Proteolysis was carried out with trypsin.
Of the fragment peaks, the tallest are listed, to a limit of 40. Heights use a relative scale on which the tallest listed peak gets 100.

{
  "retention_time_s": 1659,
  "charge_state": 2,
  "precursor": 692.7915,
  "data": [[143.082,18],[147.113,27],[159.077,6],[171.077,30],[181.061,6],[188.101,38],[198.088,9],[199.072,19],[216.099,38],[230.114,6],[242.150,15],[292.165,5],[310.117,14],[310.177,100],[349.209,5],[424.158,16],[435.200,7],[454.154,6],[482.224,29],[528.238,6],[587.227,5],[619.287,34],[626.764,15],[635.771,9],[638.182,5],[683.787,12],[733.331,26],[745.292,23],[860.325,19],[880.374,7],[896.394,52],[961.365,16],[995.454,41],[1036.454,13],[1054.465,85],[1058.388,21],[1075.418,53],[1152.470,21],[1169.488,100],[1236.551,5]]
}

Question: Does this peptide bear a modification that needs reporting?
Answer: No reportable modification.

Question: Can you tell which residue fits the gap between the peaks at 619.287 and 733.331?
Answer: The gap equals 114.044 and corresponds to asparagine (N), which has a residue mass of 114.043.

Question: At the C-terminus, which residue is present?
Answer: K, lysine.

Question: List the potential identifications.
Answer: NTDGTYNHGDYK
Confidence: 0.99

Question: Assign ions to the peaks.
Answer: 147.113 (y1+), 310.177 (y2+), 482.224 (y4+), 619.287 (y5+), 733.331 (y6+), 896.394 (y7+), 1054.465 (y9+), 1169.488 (y10+), 635.771 (y11++), 216.099 (b2+), 1075.418 (b10+), 292.165 (y2-H2O+), 1036.454 (y9-H2O+), 1152.470 (y10-NH3+), 626.764 (y11-H2O++), 198.088 (b2-H2O+), 199.072 (b2-NH3+), 1058.388 (b10-NH3+), 188.101 (a2+), 683.787 (parent-H2O++), 159.077 (int. GT), 310.117 (int. HGD), 424.158 (int. NHGD)

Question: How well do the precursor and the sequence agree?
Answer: The calculated m/z equals 692.7918; accordingly, the error equals -0.5 ppm.

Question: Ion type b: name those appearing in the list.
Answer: b2 and b10.

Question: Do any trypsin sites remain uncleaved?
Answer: There are none.

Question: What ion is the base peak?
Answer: It is y2+ at m/z 310.177: the last 2 residues (YK), charge 1+.